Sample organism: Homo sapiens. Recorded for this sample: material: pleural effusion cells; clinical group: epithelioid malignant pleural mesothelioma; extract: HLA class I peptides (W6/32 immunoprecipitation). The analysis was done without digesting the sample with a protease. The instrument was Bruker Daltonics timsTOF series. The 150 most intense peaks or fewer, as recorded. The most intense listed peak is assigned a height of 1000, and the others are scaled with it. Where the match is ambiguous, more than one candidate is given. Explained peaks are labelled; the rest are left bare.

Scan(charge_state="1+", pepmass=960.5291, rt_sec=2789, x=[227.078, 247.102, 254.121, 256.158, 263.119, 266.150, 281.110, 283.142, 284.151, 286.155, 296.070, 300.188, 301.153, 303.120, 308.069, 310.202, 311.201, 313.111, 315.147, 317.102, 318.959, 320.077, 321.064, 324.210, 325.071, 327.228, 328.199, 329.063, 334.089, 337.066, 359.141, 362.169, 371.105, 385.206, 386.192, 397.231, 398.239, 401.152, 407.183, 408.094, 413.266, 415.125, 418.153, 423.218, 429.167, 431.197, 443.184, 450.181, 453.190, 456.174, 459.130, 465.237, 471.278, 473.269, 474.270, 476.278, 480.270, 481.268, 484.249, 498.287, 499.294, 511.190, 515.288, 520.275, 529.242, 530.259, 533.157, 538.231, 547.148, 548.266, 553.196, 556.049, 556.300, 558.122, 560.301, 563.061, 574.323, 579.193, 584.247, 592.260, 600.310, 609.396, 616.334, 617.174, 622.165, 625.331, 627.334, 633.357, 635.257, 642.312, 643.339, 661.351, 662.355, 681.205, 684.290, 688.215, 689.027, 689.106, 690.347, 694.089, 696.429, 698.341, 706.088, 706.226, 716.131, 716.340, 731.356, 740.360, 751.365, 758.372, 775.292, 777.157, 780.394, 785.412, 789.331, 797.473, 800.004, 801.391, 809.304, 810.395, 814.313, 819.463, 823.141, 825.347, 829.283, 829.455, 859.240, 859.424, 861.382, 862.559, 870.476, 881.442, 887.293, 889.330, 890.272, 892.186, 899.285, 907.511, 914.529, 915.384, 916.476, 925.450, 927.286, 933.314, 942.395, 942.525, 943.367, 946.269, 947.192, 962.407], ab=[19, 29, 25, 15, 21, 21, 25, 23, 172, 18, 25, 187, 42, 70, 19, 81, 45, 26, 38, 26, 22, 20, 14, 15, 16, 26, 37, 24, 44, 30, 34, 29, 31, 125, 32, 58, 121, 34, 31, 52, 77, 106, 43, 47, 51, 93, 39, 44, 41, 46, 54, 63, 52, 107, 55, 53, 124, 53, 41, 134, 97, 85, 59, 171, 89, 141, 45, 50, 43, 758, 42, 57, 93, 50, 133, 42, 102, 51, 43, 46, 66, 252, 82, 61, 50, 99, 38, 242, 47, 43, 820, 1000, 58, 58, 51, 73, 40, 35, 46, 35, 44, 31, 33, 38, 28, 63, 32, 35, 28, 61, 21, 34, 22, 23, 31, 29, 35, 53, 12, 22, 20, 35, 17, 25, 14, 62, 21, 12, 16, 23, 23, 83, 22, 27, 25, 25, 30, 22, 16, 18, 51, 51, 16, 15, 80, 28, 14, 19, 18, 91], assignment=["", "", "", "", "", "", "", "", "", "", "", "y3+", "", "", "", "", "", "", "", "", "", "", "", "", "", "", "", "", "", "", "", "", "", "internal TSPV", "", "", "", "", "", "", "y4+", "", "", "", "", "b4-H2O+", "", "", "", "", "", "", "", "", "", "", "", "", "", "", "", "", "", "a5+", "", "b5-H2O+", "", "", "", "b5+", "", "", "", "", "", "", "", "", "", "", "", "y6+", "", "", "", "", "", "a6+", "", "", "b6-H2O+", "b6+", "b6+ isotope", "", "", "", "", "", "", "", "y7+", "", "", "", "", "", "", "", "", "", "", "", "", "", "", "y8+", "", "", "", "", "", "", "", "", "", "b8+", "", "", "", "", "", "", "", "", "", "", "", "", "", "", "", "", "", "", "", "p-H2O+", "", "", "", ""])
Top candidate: YTSPVIPAL, 0.99
Mods: none
Monoisotopic mass: 959.5328 Da
Precursor mass error: -11.4 ppm
Intensity explained: 41%
Bond coverage: 6 of 8
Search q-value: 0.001
Neutral mass: 959.522 Da
Stretches of unproven order: P4-V5, P7-A8